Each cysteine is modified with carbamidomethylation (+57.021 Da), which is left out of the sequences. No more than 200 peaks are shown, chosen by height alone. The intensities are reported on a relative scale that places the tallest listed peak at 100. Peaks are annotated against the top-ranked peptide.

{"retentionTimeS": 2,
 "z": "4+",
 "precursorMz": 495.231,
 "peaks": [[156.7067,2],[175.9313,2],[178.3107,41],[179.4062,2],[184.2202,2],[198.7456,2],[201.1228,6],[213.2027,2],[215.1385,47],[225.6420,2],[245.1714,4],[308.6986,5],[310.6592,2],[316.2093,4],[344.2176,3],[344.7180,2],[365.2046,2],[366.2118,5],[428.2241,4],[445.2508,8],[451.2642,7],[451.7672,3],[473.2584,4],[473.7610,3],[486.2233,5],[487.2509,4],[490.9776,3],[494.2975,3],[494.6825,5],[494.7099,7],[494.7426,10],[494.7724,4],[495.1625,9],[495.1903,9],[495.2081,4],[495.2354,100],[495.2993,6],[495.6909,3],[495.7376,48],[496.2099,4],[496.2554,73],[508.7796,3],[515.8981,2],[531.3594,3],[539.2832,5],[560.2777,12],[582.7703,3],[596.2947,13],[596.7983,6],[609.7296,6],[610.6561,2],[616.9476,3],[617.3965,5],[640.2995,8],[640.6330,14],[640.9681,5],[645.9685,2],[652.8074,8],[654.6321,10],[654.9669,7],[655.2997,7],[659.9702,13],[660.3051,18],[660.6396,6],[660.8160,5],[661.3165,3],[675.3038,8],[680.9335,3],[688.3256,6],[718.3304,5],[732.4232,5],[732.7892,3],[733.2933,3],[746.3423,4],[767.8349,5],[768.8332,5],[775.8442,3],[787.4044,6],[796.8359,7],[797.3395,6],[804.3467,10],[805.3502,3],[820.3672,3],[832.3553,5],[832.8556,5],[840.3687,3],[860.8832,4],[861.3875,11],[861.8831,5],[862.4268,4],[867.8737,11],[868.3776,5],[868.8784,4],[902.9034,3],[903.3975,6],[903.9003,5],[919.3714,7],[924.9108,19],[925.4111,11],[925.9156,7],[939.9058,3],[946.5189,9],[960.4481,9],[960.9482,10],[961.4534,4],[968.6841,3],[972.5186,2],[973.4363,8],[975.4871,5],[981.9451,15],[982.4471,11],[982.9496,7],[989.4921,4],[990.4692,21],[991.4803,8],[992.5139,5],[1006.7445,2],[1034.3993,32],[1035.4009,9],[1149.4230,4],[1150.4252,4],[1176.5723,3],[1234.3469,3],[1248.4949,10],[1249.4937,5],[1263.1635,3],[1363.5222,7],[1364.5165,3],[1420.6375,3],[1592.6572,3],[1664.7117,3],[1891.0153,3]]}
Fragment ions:
531.3594 y4
596.2947 y10^2
718.3304 y12^2
775.8442 y13^2
840.3687 y14^2
308.6986 z5^2
366.2118 z6^2
473.2584 z8^2
767.8349 z13^2
832.3553 z14^2
867.8737 z15^2
903.3975 z16^2
428.2241 b4
245.1714 c2
316.2093 c3
445.2508 c4
560.2777 c5
675.3038 c6
804.3467 c7
919.3714 c8
1034.3993 c9
1149.4230 c10
1248.4949 c11
1363.5222 c12
732.7892 c13^2
1592.6572 c14
796.8359 c14^2
860.8832 c15^2
924.9108 c16^2
616.9476 c16^3
617.3965 z5+H
732.4232 z6+H
946.5189 z8+H
1176.5723 z10+H
1420.6375 z12+H
1664.7117 z14+H
490.9776 precursor-NH3^4
659.9702 precursor^3
473.7610 z8^2 isotope
596.7983 y10^2 isotope
660.3051 precursor^3 isotope
660.6396 precursor^3 2nd isotope
733.2933 c13^2 isotope
797.3395 c14^2 isotope
805.3502 c7 isotope
832.8556 z14^2 isotope
868.3776 z15^2 isotope
868.8784 z15^2 2nd isotope
903.9003 z16^2 isotope
925.4111 c16^2 isotope
925.9156 c16^2 2nd isotope
1035.4009 c9 isotope
1150.4252 c10 isotope
1249.4937 c11 isotope
1364.5165 c12 isotope
Sequence: RAAEDDEDDDVDTKKQK, very high
Modifications: none
Formula: C78H128N24O36
Calculated mass: 1976.8923 Da
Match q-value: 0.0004
Taxon: Homo sapiens

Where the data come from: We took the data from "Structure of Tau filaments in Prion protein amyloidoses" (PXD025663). Species sampled: Homo sapiens. Proteolysis was carried out with trypsin. How were the spectra acquired? On Orbitrap Fusion Lumos, using EThcD.